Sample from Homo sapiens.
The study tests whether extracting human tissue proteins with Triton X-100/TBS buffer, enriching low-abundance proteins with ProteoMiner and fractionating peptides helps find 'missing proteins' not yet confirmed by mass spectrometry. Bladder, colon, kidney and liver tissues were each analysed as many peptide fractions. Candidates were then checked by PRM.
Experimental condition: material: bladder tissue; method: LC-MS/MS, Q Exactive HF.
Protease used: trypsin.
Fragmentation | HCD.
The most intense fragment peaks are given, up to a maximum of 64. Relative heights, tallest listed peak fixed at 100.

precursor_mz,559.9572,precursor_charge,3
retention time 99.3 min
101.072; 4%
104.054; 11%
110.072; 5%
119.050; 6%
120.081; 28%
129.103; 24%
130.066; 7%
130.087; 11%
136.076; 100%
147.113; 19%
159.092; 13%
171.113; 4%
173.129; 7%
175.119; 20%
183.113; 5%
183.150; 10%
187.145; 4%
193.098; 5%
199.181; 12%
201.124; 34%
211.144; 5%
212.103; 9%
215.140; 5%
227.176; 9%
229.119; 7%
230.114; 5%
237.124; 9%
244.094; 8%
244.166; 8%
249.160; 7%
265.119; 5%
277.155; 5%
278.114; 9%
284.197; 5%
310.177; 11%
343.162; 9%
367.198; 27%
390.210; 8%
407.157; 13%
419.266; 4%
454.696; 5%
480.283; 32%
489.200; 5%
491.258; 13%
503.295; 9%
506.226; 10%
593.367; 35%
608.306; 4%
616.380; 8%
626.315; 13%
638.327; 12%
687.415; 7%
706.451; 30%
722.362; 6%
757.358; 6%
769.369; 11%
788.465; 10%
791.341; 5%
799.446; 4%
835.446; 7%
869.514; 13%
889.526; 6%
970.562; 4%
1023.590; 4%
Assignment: YNEVMATYLLLGYK (high)
PTMs: none
Molecular formula: C79H120N16O22S
Theoretical neutral mass: 1676.8484 Da
Precursor mass error: +0.8 ppm
Share of listed intensity explained: 63%
Bond coverage: 11 of 13
Taxon: Homo sapiens
Peak annotations: Imm-M (104.054), y1-18 (129.103), y1-17 (130.087), Imm-Y (136.076), y1 (147.113), int. LG (171.113), int. LL-28 (199.181), int. EV-28 (201.124), int. LL (227.176), int. EV (229.119), int. TY-28 (237.124), int. NE (244.094), int. YL-28 (249.160), int. TY (265.119), int. YL (277.155), b2 (278.114), int. LLG (284.197), y2 (310.177), int. NEV (343.162), y3 (367.198), b3 (407.157), y4 (480.283), b4-17 (489.200), b4 (506.226), y5 (593.367), y6 (706.451), b7-18 (791.341), y7 (869.514), y8 (970.562), y9-18 (1023.590)